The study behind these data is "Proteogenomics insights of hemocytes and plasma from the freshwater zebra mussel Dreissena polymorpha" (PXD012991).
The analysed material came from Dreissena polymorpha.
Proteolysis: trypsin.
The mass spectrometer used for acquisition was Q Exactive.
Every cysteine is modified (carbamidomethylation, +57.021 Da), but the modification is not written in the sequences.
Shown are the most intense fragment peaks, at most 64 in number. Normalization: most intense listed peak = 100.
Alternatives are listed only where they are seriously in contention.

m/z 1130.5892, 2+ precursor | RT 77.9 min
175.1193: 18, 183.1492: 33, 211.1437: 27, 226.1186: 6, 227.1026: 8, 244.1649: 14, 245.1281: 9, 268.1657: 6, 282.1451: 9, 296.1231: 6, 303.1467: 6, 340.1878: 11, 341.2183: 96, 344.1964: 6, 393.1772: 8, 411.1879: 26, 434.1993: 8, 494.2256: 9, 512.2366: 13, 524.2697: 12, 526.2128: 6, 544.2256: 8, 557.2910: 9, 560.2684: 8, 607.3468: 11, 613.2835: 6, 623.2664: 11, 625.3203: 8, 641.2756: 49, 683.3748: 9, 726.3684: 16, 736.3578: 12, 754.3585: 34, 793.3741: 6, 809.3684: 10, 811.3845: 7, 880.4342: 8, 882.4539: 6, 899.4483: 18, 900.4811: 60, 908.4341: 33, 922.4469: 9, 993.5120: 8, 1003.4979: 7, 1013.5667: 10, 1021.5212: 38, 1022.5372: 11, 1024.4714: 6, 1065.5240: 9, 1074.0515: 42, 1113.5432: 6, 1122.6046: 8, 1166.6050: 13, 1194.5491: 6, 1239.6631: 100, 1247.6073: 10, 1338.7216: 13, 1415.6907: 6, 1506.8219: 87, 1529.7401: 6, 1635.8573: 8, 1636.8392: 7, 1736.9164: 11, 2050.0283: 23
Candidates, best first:
1. LPPSETEPAVPEIPFVSEPPK [0.99]
Precursor error: -1.6 ppm; Explained intensity: 77%; Backbone bonds with an ion: 12 of 20; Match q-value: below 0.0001; From protein: Pyruvate carboxylase (DPMN_097245, A0A9D4LCL5); Location: 539-559; Protein's organism: Dreissena polymorpha
Peak labels: y11 (1239.6631), y3 (341.2183), y14 (1506.8219), y8 (900.4811), PPSETE internal (641.2756), y20²⁺ (1074.0515), b10 (1021.5212), b7 (754.3585), a2 (183.1492), b2 (211.1437), PPSE internal (411.1879), y19 (2050.0283), a7 (726.3684), y2 (244.1649), y12 (1338.7216), PPSET internal (512.2366), b7-H2O (736.3578), b5 (524.2697), PAVPEI internal (607.3468), y16 (1736.9164), PEI internal (340.1878), y9 (1013.5667), b12 (1247.6073), y20-NH3²⁺ (1065.5240), y5 (557.2910), PPS internal (282.1451), PEIPFV internal (683.3748), PF internal (245.1281), b9 (922.4469), EP internal (227.1026), b6 (625.3203), PSETE internal (544.2256), PFVSE internal (560.2684), y15 (1635.8573), b10-H2O (1003.4979), PFV internal (344.1964), PAV internal (268.1657)